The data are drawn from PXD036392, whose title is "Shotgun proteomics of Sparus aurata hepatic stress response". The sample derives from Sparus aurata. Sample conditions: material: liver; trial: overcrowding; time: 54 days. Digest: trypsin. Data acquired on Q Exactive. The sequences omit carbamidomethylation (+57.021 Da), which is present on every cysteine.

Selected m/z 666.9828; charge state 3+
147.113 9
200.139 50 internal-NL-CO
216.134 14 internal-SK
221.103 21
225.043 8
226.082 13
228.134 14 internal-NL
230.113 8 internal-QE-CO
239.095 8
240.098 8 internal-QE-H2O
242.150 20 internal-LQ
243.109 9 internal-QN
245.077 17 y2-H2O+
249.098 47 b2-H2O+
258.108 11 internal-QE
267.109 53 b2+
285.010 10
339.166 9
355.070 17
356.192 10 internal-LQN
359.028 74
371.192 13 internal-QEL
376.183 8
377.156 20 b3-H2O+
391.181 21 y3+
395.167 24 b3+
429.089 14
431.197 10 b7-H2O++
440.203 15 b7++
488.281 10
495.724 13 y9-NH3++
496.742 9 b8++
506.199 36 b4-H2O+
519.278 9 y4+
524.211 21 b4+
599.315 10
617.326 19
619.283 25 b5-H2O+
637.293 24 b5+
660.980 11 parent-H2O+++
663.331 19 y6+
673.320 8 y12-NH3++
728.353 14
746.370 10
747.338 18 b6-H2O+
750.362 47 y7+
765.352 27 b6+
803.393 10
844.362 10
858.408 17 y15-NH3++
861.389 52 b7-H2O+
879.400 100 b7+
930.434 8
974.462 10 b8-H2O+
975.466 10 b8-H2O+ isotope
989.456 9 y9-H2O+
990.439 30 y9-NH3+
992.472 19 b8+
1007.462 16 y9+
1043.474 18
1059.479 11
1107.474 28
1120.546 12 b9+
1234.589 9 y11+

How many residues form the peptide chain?
Residues: 17.

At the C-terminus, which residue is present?
That is aspartate (D).

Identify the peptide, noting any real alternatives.
EHQELQNLQESGSKKED [99%]

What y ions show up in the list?
y3, y4, y6, y7, y9 and y11.

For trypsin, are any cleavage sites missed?
Missed cleavages: 2; C-terminal to K14 and K15.